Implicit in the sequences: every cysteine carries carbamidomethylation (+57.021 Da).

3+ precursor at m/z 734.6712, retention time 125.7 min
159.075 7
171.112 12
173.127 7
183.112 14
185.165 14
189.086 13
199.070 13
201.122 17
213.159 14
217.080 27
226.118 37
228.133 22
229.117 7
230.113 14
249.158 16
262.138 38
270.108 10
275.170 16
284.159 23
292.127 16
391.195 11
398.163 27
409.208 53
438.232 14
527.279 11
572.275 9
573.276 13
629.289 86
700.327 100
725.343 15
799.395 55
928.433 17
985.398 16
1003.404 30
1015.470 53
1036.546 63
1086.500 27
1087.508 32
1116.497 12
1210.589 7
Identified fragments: internal AS = 159.08 | internal GL = 171.11 | a2+ = 173.13 | b2-H2O+ = 183.11 | internal ST = 189.09 | internal SE-H2O = 199.07 | b2+ = 201.12 | internal SE = 217.08 | internal PQ = 226.12 | internal VAG = 228.13 | internal EV = 229.12 | y2+ = 262.14 | b3-H2O+ = 284.16 | internal AGY = 292.13 | y3-H2O+ = 391.20 | internal PQGD = 398.16 | y3+ = 409.21 | b5+ = 527.28 | y4+ = 572.28 | y5+ = 629.29 | y6+ = 700.33 | y7+ = 799.40 | y8+ = 928.43 | b10-H2O+ = 985.40 | b10+ = 1003.40 | y9+ = 1015.47 | y10+ = 1086.50 | y10+ isotope = 1087.51 | b11+ = 1116.50
Peptide call: LSTPQGDCSGLASEVAGYFDK (high, 99%)
Elemental formula: C94H144N24O35S; Precursor mass error: -1.3 ppm; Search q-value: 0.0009; Measured neutral mass: 2200.992 Da

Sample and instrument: Proteins were subjected to digestion with trypsin. The data come from Q Exactive.